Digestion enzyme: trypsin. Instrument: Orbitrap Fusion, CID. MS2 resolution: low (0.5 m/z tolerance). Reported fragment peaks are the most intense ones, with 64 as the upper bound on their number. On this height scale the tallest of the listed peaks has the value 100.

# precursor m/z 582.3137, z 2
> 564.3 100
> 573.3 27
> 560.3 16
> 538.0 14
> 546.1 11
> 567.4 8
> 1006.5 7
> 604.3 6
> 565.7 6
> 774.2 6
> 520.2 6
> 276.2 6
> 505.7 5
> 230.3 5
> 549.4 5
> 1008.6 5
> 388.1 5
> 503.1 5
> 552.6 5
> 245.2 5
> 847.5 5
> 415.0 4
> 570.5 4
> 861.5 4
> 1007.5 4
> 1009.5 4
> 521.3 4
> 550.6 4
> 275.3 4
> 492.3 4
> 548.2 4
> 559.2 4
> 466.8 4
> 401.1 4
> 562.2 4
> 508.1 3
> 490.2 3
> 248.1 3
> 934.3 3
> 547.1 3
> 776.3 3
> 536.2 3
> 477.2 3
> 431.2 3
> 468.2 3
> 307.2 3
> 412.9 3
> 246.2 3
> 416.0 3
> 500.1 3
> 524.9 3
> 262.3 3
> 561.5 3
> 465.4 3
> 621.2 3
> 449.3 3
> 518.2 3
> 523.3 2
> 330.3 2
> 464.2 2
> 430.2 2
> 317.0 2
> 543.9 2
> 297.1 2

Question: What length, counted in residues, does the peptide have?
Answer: The peptide is 8 residues long.

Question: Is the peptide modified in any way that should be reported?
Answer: Yes. To be listed: a TMT 6/10/11-plex tag on the N-terminus and acetylation on K5.

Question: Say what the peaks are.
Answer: y4 at 560.3; parent-H2O^2+ at 573.3; b4 at 604.3; y6 at 776.3; y7 at 847.5; b6 at 861.5

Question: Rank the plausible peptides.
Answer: (tmt)-SASEK(ac)SQR [good]